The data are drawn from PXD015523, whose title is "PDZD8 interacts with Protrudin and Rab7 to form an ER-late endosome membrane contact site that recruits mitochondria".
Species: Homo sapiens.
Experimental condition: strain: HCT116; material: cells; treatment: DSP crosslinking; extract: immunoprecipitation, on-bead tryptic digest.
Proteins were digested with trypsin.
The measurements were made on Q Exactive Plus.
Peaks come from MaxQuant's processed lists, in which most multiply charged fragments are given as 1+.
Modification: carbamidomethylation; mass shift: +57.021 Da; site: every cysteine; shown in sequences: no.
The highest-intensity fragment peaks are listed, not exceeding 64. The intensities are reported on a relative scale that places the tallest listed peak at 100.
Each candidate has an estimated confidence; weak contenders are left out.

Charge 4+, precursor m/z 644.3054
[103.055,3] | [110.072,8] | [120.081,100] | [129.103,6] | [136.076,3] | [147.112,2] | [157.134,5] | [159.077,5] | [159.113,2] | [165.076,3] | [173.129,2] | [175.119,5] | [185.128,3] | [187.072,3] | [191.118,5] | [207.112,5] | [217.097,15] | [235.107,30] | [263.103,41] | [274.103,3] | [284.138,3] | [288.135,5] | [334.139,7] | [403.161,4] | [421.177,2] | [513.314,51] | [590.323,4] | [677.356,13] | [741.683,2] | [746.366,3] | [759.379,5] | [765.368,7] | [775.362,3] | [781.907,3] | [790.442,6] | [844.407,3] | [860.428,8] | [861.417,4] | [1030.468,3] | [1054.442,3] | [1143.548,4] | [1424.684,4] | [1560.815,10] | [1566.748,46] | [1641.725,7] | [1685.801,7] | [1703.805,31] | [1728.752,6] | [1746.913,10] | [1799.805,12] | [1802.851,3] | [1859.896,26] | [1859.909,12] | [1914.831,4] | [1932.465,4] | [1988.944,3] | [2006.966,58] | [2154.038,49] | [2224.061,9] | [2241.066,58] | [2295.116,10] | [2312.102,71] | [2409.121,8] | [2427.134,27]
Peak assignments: 175.119 [y1+ +R] | 1566.748 [y14+] | 2006.966 [b20+] | 2154.038 [b21+ +F] | 765.368 [y6-H2O+] | 775.362 [y14-NH3++] | 1988.944 [b20-H2O+] | 274.103 [int(SEG)] | 120.081 [imm F]
Interpretation: KGSMISVMSSEGNADTPVSKFMDR, uncertain, 60%